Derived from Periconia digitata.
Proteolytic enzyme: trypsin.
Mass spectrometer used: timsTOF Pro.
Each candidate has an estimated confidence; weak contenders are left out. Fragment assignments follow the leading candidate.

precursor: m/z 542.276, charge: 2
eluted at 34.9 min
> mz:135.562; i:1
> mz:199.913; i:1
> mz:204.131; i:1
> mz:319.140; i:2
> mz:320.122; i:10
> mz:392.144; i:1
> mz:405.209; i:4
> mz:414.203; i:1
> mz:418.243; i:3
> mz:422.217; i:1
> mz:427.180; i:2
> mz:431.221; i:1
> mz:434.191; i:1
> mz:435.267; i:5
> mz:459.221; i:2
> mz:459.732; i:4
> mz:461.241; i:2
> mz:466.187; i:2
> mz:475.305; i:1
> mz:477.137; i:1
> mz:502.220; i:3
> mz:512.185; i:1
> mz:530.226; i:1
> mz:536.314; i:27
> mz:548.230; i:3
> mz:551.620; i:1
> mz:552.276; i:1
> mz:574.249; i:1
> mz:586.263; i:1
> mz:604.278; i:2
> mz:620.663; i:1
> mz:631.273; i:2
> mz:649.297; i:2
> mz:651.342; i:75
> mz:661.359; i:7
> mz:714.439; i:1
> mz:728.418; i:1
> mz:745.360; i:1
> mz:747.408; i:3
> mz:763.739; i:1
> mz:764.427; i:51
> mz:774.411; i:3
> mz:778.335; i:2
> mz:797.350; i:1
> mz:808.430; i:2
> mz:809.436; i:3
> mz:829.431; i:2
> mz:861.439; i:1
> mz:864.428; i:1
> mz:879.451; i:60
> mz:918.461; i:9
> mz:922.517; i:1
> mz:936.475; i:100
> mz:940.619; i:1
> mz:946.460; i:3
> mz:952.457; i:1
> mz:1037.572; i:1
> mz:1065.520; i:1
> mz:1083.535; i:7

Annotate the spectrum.
b3	320.122
y3-NH3	418.243
y7-H2O 2+	431.221
y3	435.267
y8-H2O 2+	459.732
b5-H2O	530.226
y4	536.314
b5	548.230
b6-H2O	631.273
y5	651.342
y6-NH3	747.408
y6	764.427
b7-H2O	778.335
y7-H2O	861.439
y7	879.451
y8-H2O	918.461
y8	936.475
prec	1083.535

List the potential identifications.
FGDLDTFLR (confident, 99%)